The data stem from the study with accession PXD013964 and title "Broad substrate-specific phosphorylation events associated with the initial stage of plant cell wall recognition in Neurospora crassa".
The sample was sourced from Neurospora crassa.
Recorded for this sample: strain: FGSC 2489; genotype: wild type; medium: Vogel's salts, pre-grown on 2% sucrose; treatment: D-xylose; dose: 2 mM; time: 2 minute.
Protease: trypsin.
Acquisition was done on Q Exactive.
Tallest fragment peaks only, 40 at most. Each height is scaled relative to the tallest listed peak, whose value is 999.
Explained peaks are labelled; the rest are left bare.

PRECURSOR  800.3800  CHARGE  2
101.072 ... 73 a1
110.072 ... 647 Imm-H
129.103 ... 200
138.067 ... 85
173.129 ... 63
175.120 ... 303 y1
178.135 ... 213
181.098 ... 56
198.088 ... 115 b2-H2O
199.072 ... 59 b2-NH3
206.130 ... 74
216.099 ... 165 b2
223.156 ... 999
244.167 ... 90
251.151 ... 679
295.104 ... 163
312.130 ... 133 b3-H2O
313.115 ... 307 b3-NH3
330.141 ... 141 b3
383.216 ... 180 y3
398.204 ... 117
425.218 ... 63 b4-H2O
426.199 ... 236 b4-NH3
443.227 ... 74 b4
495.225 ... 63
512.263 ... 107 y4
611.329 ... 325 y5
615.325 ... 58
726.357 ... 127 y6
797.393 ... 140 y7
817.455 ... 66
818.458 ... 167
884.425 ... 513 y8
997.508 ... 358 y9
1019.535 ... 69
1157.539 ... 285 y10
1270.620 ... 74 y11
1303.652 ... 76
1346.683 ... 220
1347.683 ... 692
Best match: QSNLC[Carbamidomethyl]LSADVEHAR, probability 99%
Formula: C64H106N22O24S | Matched intensity: 52% | Cleavages seen: 11 of 13 | Protein match: Orotidine 5'-phosphate decarboxylase (pyr-4, P05035) | Position in protein: 40-53 | Protein's organism: Neurospora crassa | Observed mass: 1598.745 Da